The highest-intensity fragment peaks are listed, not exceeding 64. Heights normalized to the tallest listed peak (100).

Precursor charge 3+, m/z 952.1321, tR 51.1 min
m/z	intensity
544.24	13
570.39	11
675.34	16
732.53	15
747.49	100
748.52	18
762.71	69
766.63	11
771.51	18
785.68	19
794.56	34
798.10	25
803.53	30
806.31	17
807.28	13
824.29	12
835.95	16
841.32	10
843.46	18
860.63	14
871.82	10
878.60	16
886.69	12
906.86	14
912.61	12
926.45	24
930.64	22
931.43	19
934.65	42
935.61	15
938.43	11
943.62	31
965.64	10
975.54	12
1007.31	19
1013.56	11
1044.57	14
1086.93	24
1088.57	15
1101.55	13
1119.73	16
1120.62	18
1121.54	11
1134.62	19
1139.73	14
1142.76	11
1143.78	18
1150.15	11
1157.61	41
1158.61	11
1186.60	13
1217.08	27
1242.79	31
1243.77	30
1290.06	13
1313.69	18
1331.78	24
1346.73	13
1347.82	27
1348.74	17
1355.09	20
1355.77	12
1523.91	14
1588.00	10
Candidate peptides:
1. HVDTVQYSLGSGSPLAGGDSN[+0.9840]GALFYIK, probability 85%
Molecular formula: C127H192N32O43
Monoisotopic mass: 2853.3821 Da
Backbone bonds with an ion: 12 of 27
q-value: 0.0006
Species: Bacillus subtilis
Measured neutral mass: 2853.374 Da
Order not fixed by the main ion series: H1-Y7, G10-G12, P14-L15, G17-D19, N21-A23, F25-I27
Ions assigned:
m/z 570.39: y4
m/z 926.45: y8
m/z 1013.56: y9
m/z 1242.79: y12
m/z 1313.69: y13
m/z 1523.91: y15
m/z 762.71: y15++
m/z 806.31: y16++
m/z 906.86: y19++
m/z 843.46: b7
m/z 930.64: b8
m/z 1331.78: b13
m/z 771.51: b15++
m/z 1086.93: b23++
m/z 1355.09: b27++
m/z 794.56: y7-NH3
m/z 912.61: b8-H2O or b19-H2O++
m/z 1243.77: y12 iso1

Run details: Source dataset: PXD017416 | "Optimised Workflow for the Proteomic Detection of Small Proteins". In terms of species, the sample is from Bacillus subtilis subsp. subtilis str. 168. Experimental condition: strain: 168 trp+; material: cells (intracellular proteins); extract: Lys-C digest; method: LTQ Orbitrap Elite, CID. Fragmentation was carried out by CID. Low-resolution MS/MS; allow 0.5 m/z on fragment masses.